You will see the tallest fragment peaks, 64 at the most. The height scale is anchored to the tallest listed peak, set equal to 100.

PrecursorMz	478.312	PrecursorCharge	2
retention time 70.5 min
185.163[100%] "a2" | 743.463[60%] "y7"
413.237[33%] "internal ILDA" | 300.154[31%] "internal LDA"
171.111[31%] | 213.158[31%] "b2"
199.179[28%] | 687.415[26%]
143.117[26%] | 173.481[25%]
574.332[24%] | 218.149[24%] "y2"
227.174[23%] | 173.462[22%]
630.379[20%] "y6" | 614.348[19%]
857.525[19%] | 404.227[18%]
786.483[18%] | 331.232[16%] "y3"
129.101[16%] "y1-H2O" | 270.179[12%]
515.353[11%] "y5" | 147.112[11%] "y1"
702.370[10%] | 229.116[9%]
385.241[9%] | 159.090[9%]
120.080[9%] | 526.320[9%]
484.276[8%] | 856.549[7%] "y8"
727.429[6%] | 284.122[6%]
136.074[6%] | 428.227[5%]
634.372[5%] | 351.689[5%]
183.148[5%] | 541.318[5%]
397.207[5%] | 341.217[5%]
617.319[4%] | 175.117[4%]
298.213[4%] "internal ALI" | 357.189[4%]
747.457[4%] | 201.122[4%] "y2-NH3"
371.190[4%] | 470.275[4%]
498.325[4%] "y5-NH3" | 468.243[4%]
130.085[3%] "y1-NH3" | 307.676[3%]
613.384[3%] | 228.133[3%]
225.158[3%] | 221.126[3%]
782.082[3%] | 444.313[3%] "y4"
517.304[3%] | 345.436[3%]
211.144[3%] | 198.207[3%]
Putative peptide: VILDALIAK
Probability: 0.99
Modifications: none | Monoisotopic mass: 954.6114 Da | Cleavages seen: 8 of 8 | Protein: UDP-glucuronosyltransferase 2C1-like isoform X1 (ROHU_035372, A0A498LL83) | Protein positions: 303-311 | Observed mass: 954.609 Da | Residues whose order the peaks leave open: none
Likely interfering peptide: VAVLGIWAK (2+, m/z 478.80): 171.111 b2 | 270.179 b3 | 404.227 y3 | 574.332 y5 | 687.415 y6 | 786.483 y7 | 857.525 y8

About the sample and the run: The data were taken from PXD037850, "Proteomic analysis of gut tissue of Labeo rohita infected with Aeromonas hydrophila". This one is from Labeo rohita. Sample conditions: material: intestine tissue; treatment: vehicle (PBS injection); time: 48 hours post infection. Digestion was done with trypsin. The spectra come from Orbitrap Fusion, and fragmentation was by HCD.